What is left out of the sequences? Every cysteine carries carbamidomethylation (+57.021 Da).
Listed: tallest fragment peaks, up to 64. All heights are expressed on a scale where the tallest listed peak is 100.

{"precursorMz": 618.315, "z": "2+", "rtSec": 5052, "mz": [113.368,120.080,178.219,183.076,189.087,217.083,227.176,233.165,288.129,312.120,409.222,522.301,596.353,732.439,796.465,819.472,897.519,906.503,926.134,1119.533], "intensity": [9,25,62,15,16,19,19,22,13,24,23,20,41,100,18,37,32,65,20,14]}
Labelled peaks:
ion	m/z
y3 +AYR	409.222
y4 +L	522.301
y6 +PL	732.439
y7 +S	819.472
y8 +S	906.503
b2-H2O	183.076
b3-H2O	312.120
internal SE-CO	189.087
internal SE	217.083
internal LL	227.176
ID: [Acetyl]-ASESSPLLAYR - 99%
Modifications: acetylation on the N-terminus | Elemental formula: C54H86N14O19 | Theoretical neutral mass: 1234.6194 Da | Intensity explained: 57% | Backbone bonds with an ion: 5 of 10 | Source protein: Solute carrier family 12 member 9 (SLC12A9, Q9BXP2) | Location: 2-12 | Measured neutral mass: 1234.615 Da

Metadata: Derived from Homo sapiens. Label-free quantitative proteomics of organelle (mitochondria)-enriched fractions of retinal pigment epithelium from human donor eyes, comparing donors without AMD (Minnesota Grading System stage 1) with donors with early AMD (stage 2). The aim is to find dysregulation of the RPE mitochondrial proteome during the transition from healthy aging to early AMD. Experimental condition: material: retinal pigment epithelium, organelle-enriched fraction; clinical group: early AMD (Minnesota Grading System stage 2). Proteolytic enzyme: trypsin. What were the spectra measured on? Orbitrap Fusion Lumos.